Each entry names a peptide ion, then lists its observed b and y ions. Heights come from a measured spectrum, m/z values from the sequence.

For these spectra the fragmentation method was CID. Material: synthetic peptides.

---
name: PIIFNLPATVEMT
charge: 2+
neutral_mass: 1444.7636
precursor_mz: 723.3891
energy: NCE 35
x: [211.144, 251.106, 324.228, 380.149, 471.297, 479.217, 580.265, 585.340, 651.302, 698.424, 748.355, 795.476, 861.439, 866.513, 967.561, 975.482, 1066.630, 1122.550, 1195.672, 1235.634, 1326.713, 1348.718]
height: [7, 50, 51, 93, 60, 64, 144, 149, 94, 999, 877, 64, 96, 114, 191, 72, 288, 84, 483, 8, 34, 2]
label: ["b2", "y2", "b3", "y3", "b4", "y4", "y5", "b5", "y6", "b6", "y7", "b7", "y8", "b8", "b9", "y9", "b10", "y10", "b11", "y11", "b12", "y12"]

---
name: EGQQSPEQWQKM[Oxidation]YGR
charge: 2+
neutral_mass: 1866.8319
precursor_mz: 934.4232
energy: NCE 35
x: [315.130, 395.204, 443.188, 530.221, 542.239, 556.769, 621.290, 627.273, 663.807, 669.817, 670.334, 713.333, 737.325, 756.316, 777.362, 798.393, 818.857, 841.391, 847.367, 869.902, 984.472, 1070.454, 1112.531, 1198.512, 1241.573, 1326.607, 1338.626, 1425.658, 1473.643, 1553.717, 1636.706, 1693.728]
height: [29, 161, 53, 76, 272, 20, 9, 12, 29, 156, 338, 228, 41, 140, 183, 346, 23, 79, 79, 939, 320, 93, 301, 119, 55, 74, 999, 250, 23, 31, 52, 31]
label: ["b3", "y3", "b4", "b5", "y4", "y8^2", "y9^2", "b6", "b11^2", "y10^2", "y5", "y11^2", "b12^2", "b7", "y12^2", "y6", "b13^2", "y13^2", "b14^2", "y14^2", "y7", "b9", "y8", "b10", "y9", "b11", "y10", "y11", "b12", "y12", "b13", "b14"]

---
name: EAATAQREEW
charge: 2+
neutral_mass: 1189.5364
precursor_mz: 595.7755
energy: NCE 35
x: [201.087, 205.097, 272.124, 334.140, 364.688, 373.172, 374.175, 429.209, 444.209, 460.217, 463.182, 493.731, 495.736, 531.254, 572.267, 619.283, 728.369, 747.342, 818.379, 857.411, 919.427, 986.454, 990.464, 1061.501]
height: [81, 653, 104, 186, 5, 119, 15, 18, 143, 379, 74, 427, 433, 40, 153, 822, 130, 999, 885, 416, 503, 957, 218, 6]
label: ["b2", "y1", "b3", "y2", "b7^2", "b4", "y5^2", "b8^2", "b5", "y7^2", "y3", "b9^2", "y8^2", "y9^2", "b6", "y4", "b7", "y5", "y6", "b8", "y7", "b9", "y8", "y9"]

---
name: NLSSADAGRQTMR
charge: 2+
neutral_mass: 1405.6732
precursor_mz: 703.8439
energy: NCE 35
x: [228.134, 306.159, 315.166, 402.198, 407.207, 410.216, 473.235, 503.248, 535.266, 546.764, 551.268, 588.262, 590.280, 646.822, 659.299, 691.367, 716.321, 748.388, 819.425, 872.422, 934.452, 1000.481, 1005.489, 1092.521, 1101.528, 1179.553, 1232.569, 1292.638]
height: [32, 18, 21, 30, 23, 999, 18, 56, 115, 25, 10, 58, 77, 64, 50, 32, 5, 15, 268, 60, 12, 20, 50, 6, 25, 10, 88, 1]
label: ["b2", "y2", "b3", "b4", "y3", "y7^2", "b5", "y9^2", "y4", "y10^2", "b11^2", "b6", "y11^2", "y12^2", "b7", "y5", "b8", "y6", "y7", "b9", "y8", "b10", "y9", "y10", "b11", "y11", "b12", "y12"]

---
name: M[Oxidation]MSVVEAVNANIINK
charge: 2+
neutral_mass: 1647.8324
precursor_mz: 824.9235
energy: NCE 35
x: [261.156, 279.083, 366.115, 374.240, 393.727, 443.261, 465.184, 487.324, 543.301, 564.252, 592.835, 601.367, 642.370, 672.404, 693.295, 751.406, 764.332, 786.447, 863.400, 885.515, 956.552, 977.443, 1048.480, 1085.595, 1162.523, 1184.663, 1275.607, 1283.732, 1370.764, 1388.691, 1501.804, 1502.734]
height: [106, 130, 75, 300, 4, 10, 101, 135, 13, 215, 24, 318, 38, 237, 130, 88, 215, 939, 301, 553, 518, 109, 234, 999, 121, 856, 390, 233, 224, 243, 27, 87]
label: ["y2", "b2", "b3", "y3", "y7^2", "y8^2", "b4", "y4", "y10^2", "b5", "y11^2", "y5", "y12^2", "y6", "b6", "y14^2", "b7", "y7", "b8", "y8", "y9", "b9", "b10", "y10", "b11", "y11", "b12", "y12", "y13", "b13", "y14", "b14"]

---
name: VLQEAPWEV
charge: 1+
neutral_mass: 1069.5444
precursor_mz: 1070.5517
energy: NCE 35
x: [341.218, 433.208, 470.261, 530.261, 541.298, 601.298, 638.351, 730.341, 824.430, 858.399, 953.473, 971.483]
height: [3, 12, 7, 999, 156, 159, 24, 34, 169, 87, 797, 14]
label: ["b3", "y3", "b4", "y4", "b5", "y5", "b6", "y6", "b7", "y7", "b8", "y8"]

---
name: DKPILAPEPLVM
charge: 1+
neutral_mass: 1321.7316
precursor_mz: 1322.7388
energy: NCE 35
x: [454.266, 459.264, 567.350, 588.306, 638.387, 685.359, 735.440, 756.396, 864.483, 869.480, 961.535, 982.564, 1074.619, 1079.617, 1173.688, 1207.712]
height: [14, 170, 27, 5, 262, 441, 23, 186, 414, 72, 14, 7, 209, 239, 999, 444]
label: ["b4", "y4", "b5", "y5", "b6", "y6", "b7", "y7", "b8", "y8", "b9", "y9", "b10", "y10", "b11", "y11"]

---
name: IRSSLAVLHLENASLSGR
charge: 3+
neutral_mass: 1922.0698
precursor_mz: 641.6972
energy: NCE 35
x: [232.140, 260.148, 270.192, 279.174, 319.172, 357.224, 364.227, 417.209, 420.769, 432.257, 444.257, 473.751, 489.298, 519.289, 542.281, 545.840, 557.341, 590.326, 598.823, 610.362, 628.378, 667.383, 683.875, 702.902, 704.369, 727.446, 740.418, 746.418, 802.960, 827.450, 833.411, 840.530, 846.476, 874.986, 946.495, 977.589, 1083.554, 1090.673, 1196.638, 1219.716, 1333.759]
height: [19, 4, 30, 14, 72, 54, 37, 21, 50, 55, 24, 26, 873, 258, 730, 655, 55, 214, 242, 679, 156, 197, 25, 364, 611, 420, 38, 37, 89, 92, 928, 999, 58, 32, 804, 70, 150, 6, 27, 4, 3]
label: ["y2", "y5^2", "b2", "b5^2", "y3", "b3", "b7^2", "y8^2", "b8^2", "y4", "b4", "y9^2", "b9^2", "y5", "y10^2", "b10^2", "b5", "y6", "y11^2", "b11^2", "b6", "b12^2", "y13^2", "b13^2", "y7", "b7", "y14^2", "b14^2", "b15^2", "y16^2", "y8", "b8", "b16^2", "b17^2", "y9", "b9", "y10", "b10", "y11", "b11", "b12"]